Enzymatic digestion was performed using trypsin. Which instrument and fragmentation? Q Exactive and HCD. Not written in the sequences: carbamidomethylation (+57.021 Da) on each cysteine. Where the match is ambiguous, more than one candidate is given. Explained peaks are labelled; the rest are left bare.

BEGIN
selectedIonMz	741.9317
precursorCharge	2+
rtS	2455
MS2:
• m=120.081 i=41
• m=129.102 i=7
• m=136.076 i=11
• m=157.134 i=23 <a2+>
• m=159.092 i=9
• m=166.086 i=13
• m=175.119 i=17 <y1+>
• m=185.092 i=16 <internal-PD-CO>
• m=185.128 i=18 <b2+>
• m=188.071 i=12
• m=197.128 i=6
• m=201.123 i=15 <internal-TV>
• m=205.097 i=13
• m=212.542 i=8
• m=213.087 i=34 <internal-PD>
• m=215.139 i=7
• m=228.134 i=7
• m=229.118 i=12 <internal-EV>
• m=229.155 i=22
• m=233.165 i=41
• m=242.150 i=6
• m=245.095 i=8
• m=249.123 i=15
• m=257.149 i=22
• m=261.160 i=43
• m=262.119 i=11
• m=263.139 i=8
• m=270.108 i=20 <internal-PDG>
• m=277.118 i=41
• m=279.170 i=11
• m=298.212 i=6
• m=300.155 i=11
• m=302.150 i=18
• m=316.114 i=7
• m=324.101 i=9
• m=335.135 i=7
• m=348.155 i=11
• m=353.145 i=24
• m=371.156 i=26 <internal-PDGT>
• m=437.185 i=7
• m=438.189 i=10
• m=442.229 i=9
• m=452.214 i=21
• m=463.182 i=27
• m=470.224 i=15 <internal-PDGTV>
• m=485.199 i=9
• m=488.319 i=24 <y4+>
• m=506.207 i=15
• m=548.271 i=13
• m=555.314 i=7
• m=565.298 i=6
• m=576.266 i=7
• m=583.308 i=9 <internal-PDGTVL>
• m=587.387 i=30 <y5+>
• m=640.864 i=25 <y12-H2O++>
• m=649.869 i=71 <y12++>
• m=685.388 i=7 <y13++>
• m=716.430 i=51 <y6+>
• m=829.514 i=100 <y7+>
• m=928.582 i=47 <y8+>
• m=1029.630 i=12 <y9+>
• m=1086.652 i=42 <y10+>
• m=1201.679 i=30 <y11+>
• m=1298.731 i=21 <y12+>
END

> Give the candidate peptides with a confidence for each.
LAPDGTVLEVSLIR, probability 0.99

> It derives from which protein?
TolA colicin import membrane protein (NCTC12000_01702, A0A378K5B0), residues 272 to 285.

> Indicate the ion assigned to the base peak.
It is y7+ at m/z 829.514: the last 7 residues (LEVSLIR), charge 1+.

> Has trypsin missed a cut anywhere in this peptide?
None were missed.

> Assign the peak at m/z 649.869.
m/z: 649.869 | Ion: y12++ | Description: the last 12 residues (PDGTVLEVSLIR), charge 2+